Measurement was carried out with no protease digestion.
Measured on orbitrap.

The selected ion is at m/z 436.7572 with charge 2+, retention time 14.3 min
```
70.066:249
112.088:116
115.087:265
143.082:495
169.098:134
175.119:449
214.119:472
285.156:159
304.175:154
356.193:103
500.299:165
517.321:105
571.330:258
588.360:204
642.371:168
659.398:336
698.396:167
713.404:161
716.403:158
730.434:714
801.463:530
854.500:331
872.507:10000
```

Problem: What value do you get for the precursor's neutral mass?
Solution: Applying (m/z − 1.00728) × 2 yields 871.500 Da.

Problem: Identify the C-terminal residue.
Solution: The residue is arginine (R).

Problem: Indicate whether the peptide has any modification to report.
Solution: Negative.

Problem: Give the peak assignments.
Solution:
y1 +R	175.119
y4 +VSR	517.321
y5 +A	588.360
y6 +A	659.398
y7 +A	730.434
y8 +A	801.463
b2 +AA	143.082
b3 +A	214.119
b4 +A	285.156
b5 +A	356.193
b8 +VSR	698.396
y4-NH3	500.299
y5-NH3	571.330
y6-NH3	642.371
y7-NH3	713.404
a2	115.087
precursor	872.507
imm(R-NH3)	112.088

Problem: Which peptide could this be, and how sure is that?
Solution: AAAAAVSRR (99%)